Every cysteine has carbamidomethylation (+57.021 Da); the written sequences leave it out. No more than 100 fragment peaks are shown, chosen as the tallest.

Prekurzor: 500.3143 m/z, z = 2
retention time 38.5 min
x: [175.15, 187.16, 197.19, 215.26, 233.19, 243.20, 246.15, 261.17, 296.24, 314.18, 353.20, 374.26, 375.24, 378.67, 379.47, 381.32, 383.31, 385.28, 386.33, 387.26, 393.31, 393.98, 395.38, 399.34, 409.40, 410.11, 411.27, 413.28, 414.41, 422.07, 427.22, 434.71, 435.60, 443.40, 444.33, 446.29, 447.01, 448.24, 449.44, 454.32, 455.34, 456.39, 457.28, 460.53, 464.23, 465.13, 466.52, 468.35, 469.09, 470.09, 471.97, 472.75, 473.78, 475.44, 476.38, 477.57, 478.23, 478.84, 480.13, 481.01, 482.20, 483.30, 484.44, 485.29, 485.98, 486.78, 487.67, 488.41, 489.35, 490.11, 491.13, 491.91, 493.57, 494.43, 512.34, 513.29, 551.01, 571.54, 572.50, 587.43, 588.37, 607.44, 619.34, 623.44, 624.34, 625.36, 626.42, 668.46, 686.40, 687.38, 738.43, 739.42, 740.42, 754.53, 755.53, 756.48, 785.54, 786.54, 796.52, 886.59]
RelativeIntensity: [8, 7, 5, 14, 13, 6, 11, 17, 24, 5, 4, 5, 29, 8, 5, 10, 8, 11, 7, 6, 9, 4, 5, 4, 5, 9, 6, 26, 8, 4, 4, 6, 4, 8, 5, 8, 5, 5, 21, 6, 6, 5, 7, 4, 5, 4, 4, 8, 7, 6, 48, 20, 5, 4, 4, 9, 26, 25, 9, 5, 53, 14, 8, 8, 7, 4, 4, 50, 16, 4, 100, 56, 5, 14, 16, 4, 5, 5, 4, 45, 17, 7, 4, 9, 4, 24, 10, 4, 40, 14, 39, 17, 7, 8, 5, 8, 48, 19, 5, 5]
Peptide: LTVVVLEAR
Confidence: near certain, 99%
PTMs: none
Mass error: +1.6 ppm
Matched intensity: 47%
Bond coverage: 8 of 8
Precursor neutral mass: 998.614 Da
Peak assignments: y1 = 175.15 | a2 = 187.16 | b2-H2O = 197.19 | b2 = 215.26 | y2 = 246.15 | b3-H2O = 296.24 | b3 = 314.18 | y3 = 375.24 | a4 = 385.28 | y7++ = 393.31 | b4-H2O = 395.38 | b4 = 413.28 | b4 iso1 = 414.41 | y4 = 488.41 | y4 iso1 = 489.35 | prec-H2O++ = 491.13 | b5-H2O = 494.43 | b5 = 512.34 | b5 iso1 = 513.29 | y5 = 587.43 | y5 iso1 = 588.37 | b6-H2O = 607.44 | b6 = 625.36 | b6 iso1 = 626.42 | y6-H2O = 668.46 | y6 = 686.40 | y6 iso1 = 687.38 | b7 = 754.53 | b7 iso1 = 755.53 | y7 = 785.54 | y7 iso1 = 786.54 | y8 = 886.59

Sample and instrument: Experimental condition: run type: standard; material: synthetic tryptic peptide pool. The instrument in this experiment was Orbitrap Fusion ETD; ions were fragmented by CID. Fragment m/z values are accurate only to about 0.5. Material: synthetic peptides.